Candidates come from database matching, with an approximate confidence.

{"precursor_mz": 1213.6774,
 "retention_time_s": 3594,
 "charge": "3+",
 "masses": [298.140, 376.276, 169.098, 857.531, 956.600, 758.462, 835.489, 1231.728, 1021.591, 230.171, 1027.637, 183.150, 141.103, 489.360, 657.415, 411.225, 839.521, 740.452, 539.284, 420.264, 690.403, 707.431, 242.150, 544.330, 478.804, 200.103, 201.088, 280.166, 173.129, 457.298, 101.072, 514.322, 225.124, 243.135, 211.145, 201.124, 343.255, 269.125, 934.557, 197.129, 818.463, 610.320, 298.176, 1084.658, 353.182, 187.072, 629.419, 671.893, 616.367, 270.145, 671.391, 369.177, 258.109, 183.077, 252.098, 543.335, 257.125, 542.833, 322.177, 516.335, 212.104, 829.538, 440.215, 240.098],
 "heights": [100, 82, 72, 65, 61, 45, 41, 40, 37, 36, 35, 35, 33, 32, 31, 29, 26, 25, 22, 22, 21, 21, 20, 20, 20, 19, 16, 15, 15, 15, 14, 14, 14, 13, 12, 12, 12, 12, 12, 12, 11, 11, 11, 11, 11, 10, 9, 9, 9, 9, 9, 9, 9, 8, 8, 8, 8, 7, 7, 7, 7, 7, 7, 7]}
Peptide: [TMT6plex]-LNSLTVVAGEPAELQASIEGAQPISVQW[Dioxidation]LK[TMT6plex]
Confidence: strong, 90%
Precursor error: +3.6 ppm
Cleavages seen: 16 of 29
Neutral mass: 3638.010 Da
Residues whose order the peaks leave open: E10-Q22, P23-I24
Ions assigned:
mz,ion
101.072,Imm-Q
141.103,int. PA-CO
169.098,int. PA
173.129,int. SL-CO
183.077,int. AE-H2O
183.150,int. PI-CO
187.072,int. GE
200.103,int. QA
201.088,int. AE
201.124,int. SL
211.145,int. PI
225.124,int. EL-H2O
230.171,cleaved tag
240.098,int. AGE-H2O
242.150,int. LQ
243.135,int. EL
257.125,int. GAQ
258.109,int. AGE
280.166,int. PIS-H2O
298.140,int. EPA
298.176,int. PIS
343.255,b1
376.276,y1
411.225,int. PAEL
457.298,b2
489.360,y2
516.335,a3
539.284,int. PAELQ
544.330,b3
610.320,int. PAELQA
616.367,y8 2+
629.419,a4
657.415,b4
671.391,y9-H2O 2+
671.893,y9-H2O 2+ 13C
690.403,y3-NH3
707.431,y3
740.452,b5-H2O
758.462,b5
818.463,y4-NH3
829.538,a6
835.489,y4
839.521,b6-H2O
857.531,b6
934.557,y5
956.600,b7
1021.591,y6
1027.637,b8
1084.658,b9
1231.728,y8

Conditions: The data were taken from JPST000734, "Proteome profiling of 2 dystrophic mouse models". The sample was obtained from Mus musculus. Experimental condition: strain: C57BL/6 background; material: tibialis anterior muscle; health: mixed: healthy and Duchenne muscular dystrophy models; multiplexed genotypes: wild type, mdx, mdx52 (3 mice each); fraction: IEF fraction 36. Proteolysis: trypsin. The measurements used Q Exactive as the mass spectrometer and HCD for fragmentation.